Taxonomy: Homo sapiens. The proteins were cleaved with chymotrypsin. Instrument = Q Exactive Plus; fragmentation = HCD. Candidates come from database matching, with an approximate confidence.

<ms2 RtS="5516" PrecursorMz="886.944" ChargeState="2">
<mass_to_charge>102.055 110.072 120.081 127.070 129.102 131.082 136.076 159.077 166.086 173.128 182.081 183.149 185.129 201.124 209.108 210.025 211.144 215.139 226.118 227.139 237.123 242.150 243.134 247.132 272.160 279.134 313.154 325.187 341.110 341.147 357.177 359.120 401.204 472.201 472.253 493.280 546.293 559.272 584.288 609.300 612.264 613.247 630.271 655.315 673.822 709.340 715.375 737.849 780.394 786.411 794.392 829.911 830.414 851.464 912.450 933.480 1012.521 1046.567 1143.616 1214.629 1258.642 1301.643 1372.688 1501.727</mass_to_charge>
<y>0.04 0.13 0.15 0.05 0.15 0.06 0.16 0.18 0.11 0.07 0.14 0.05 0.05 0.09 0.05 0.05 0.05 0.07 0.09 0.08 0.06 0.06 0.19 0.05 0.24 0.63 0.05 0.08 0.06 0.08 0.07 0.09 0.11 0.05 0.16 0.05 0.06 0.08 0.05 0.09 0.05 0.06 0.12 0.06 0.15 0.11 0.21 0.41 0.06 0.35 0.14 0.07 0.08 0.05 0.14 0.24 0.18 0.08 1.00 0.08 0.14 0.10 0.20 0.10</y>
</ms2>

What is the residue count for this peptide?
17 amino acid residues.

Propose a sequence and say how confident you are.
SALENDPLFARSPGADL
Estimated probability: 99%

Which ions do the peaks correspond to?
y2 247.132; y6 559.272; y7 715.375; y8 786.411; y9 933.480; y10 1046.567; y11 1143.616; y12 1258.642; y13 1372.688; y14 1501.727; b2 159.077; b3 272.160; b4 401.204; b6 630.271; b11 1214.629; b12 1301.643; y4-H2O 357.177; b6-H2O 612.264; b6-NH3 613.247; a2 131.082; int PL-CO 183.149; int AL 185.129; int PL 211.144; int LE-CO 215.139; int PGA 226.118; int LE 243.134; int END-H2O 341.110; int PGAD 341.147; int END 359.120; int LEND 472.201; E immonium 102.055; F immonium 120.081